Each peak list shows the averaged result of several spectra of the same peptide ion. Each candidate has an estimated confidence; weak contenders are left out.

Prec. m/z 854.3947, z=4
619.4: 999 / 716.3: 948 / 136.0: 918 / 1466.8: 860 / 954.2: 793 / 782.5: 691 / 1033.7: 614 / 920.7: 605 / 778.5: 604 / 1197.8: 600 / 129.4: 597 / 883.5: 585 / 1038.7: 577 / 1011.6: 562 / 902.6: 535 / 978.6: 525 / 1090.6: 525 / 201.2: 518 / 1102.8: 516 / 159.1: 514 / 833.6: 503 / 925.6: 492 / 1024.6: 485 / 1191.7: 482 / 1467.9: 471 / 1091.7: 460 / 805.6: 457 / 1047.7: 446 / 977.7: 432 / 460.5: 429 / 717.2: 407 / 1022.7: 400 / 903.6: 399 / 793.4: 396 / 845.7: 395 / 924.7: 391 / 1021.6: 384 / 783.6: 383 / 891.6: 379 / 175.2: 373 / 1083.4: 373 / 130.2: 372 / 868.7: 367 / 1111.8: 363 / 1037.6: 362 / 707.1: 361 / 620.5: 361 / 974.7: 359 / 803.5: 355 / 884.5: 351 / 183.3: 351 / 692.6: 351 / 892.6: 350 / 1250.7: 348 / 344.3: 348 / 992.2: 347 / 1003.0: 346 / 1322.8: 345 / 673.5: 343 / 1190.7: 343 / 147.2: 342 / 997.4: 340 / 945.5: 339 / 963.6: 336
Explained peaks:
y1	175.2
y5	619.4
y6	782.5
y7	883.5
y9	1011.6
y10	1197.8
y13	1466.8
y16++	925.6
y17++	954.2
y19++	1111.8
y20++	1191.7
b7	833.6
b8	920.7
b9	1033.7
b11	1322.8
b8-H2O	902.6
imm W	159.1
y5 13C	620.5
y6 13C	783.6
y7 13C	884.5
y13 13C	1467.9
Possible sequences:
  VGRPIYFSLC(+57.02)EWGDMHPATWGATYGNSWR, probability 99%
Modified residues: carbamidomethylation on C10; Elemental formula: C156H216N42O42S2; Share of listed intensity explained: 38%; Backbone bonds with an ion: 14 of 28

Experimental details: Origin (species): Zea mays. Method used for fragmentation: HCD. Fragments were measured at unit resolution, so match them within 0.5 m/z.